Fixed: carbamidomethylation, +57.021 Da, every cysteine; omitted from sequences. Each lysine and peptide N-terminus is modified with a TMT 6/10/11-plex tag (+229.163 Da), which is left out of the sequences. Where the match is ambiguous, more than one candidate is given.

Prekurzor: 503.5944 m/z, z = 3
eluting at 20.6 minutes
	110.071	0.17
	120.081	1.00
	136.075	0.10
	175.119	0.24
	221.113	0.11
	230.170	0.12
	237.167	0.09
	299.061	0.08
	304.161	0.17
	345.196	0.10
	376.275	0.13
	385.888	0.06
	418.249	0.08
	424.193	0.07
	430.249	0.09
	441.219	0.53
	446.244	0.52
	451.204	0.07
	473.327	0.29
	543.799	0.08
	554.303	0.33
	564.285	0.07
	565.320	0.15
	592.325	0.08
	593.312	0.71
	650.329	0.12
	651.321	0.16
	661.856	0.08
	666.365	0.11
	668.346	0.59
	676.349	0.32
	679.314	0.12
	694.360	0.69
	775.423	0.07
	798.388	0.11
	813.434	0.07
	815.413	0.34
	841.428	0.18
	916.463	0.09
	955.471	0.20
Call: DTFTFNLHER (99%)
PTMs: only the fixed ones | Chemical formula: C65[13C]4H102N17[15N]O20 | Monoisotopic mass: 1507.7622 Da | Precursor mass error: -0.6 ppm | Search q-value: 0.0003
Ions assigned: 175.119 (y1); 304.161 (y2); 441.219 (y3); 221.113 (y3++); 554.303 (y4); 668.346 (y5); 815.413 (y6); 916.463 (y7); 345.196 (b1); 446.244 (b2); 593.312 (b3); 694.360 (b4); 841.428 (b5); 955.471 (b6); 424.193 (y3-NH3); 650.329 (y5-H2O); 651.321 (y5-NH3); 798.388 (y6-NH3); 676.349 (b4-H2O); 418.249 (a2); 565.320 (a3); 666.365 (a4); 813.434 (a5); 110.071 (immonium H); 120.081 (immonium F); 230.170 (whole tag)

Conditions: The sample was sourced from Thermochaetoides thermophila. Protease: trypsin. Instrument: Q Exactive Plus (fragmentation by HCD).